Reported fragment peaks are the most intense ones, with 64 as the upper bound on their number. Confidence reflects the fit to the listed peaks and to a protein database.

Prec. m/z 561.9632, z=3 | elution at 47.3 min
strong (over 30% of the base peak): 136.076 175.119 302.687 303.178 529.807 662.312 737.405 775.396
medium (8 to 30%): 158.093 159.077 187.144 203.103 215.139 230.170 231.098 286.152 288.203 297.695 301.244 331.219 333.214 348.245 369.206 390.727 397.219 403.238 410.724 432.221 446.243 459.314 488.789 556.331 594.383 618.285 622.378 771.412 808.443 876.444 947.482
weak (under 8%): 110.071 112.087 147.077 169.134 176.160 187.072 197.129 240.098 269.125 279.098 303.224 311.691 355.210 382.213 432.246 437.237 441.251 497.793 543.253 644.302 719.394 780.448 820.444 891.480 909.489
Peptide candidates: {"TK(tmt)YDATLTEEQR": "99%"}
Modifications: a TMT 6/10/11-plex tag on K2
Precursor error: -0.0 ppm
Source protein: Mitochondrial transcription factor A, isoform B (TFAM, Q86BR8)
Residues: 143-154
Taxon: Drosophila melanogaster
Residues whose order the peaks leave open: T1-K2, T8-E9
Fragment matches: 112.087 (R-17 immonium) | 136.076 (Y immonium) | 158.093 (y1-17) | 159.077 (internal DA-28) | 175.119 (y1) | 187.072 (internal DA) | 187.144 (internal TL-28) | 197.129 (internal TL-18) | 203.103 (internal TE-28) | 215.139 (internal TL) | 230.170 (tag ion) | 231.098 (internal TE) | 279.098 (internal YD) | 286.152 (y2-17) | 302.687 (b3-18(2+)) | 303.178 (y2) | 311.691 (b3(2+)) | 369.206 (b4(2+)) | 432.221 (y3) | 446.243 (b6-18(2+)) | 459.314 (b2) | 543.253 (y4-18) | 594.383 (a3) | 622.378 (b3) | 644.302 (y5-18) | 662.312 (y5) | 719.394 (b4-18) | 737.405 (b4) | 775.396 (y6) | 780.448 (a5) | 808.443 (b5) | 876.444 (y7) | 891.480 (b6-18) | 909.489 (b6) | 947.482 (y8)

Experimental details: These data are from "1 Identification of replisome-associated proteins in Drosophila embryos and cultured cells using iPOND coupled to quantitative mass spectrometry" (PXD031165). This sample is of Drosophila melanogaster origin. Digested with trypsin. The spectra were recorded with HCD fragmentation.